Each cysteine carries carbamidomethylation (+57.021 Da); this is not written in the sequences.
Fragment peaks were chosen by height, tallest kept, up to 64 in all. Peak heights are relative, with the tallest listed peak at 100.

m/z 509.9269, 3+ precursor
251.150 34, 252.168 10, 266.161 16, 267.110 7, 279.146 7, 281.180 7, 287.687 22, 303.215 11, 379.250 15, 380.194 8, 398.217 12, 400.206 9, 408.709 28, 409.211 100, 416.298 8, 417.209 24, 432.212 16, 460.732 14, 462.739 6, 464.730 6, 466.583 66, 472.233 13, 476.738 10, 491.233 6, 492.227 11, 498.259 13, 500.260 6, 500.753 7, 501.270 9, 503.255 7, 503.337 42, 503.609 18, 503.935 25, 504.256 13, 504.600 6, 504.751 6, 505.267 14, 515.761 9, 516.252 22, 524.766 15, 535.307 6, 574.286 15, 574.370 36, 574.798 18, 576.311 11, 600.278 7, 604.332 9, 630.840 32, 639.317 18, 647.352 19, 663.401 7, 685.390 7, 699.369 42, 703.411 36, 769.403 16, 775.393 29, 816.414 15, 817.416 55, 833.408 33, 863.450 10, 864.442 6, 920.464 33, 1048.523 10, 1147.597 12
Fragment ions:
- 251.150: b2
- 775.393: y8
- 647.352: y7
- 639.317: y12^2
- 432.212: b7-H2O^2
- 505.267: y5
- 472.233: y13^3
- 504.256: precursor-NH3^3
- 576.311: y6
- 476.738: b8^2
- 503.255: b9-H2O^2
Peptide matches:
1. IHTTYHQAATATGR (90%)
Chemical formula: C65H102N22O21; Intensity explained: 16%; Bond coverage: 6 of 13; Protein match: DNA polymerase I (polA, Q1D7R1); Taxon: Myxococcus xanthus
Likely interfering peptide: KHIVQGCEASLKR [z=3] - b2 266.161, y2 303.215, y3 416.298, y5 574.370, y6 703.411, y8 920.464, y9 1048.523, y10 1147.597

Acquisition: Sample species: Myxococcus xanthus DK 1622. Sample details: strain: DK1622 background; material: cells. The proteins were cleaved with trypsin. Fragmentation was carried out by HCD, with Orbitrap Exploris 480 as the instrument.